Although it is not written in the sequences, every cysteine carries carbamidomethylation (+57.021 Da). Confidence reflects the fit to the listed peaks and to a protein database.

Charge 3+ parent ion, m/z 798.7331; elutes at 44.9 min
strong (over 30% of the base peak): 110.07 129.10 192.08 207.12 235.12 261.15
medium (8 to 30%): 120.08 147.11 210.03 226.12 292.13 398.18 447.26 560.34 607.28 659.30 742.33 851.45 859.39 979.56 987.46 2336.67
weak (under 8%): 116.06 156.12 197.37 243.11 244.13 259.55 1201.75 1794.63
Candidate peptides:
  [Delta:H(2)C(2)]-AHYGGFTVQNEANKYQISVNK, 90%
PTMs: an acetaldehyde adduct on the N-terminus | Precursor error: +0.4 ppm | Bonds covered: 10 of 20 | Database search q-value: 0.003 | From protein: Fibrinogen beta chain (FGB, P02675) | Taxon: Homo sapiens | Order not shown by the fragments: A1-H2, G4-F6, T7-Q9, N10-N13, Y15-Q16, S18-V19
Ions assigned: y1 (147.11); y2 (261.15); y4 (447.26); y5 (560.34); y7 (851.45); y8 (979.56); b2 (235.12); b3 (398.18); b6 (659.30); b9 (987.46); y1-H2O (129.10); y2-NH3 (244.13); b7-H2O (742.33); a2 (207.12); internal QN (243.11); internal YQ (292.13); imm H (110.07); imm F (120.08)

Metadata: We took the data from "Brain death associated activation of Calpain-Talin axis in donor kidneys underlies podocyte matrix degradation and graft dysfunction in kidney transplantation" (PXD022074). The sample was taken from Homo sapiens. Sample details: run type: fraction series; material: kidney cortex biopsy, pooled; fraction: gel slice 12. Enzyme: trypsin. MS used: Q Exactive HF.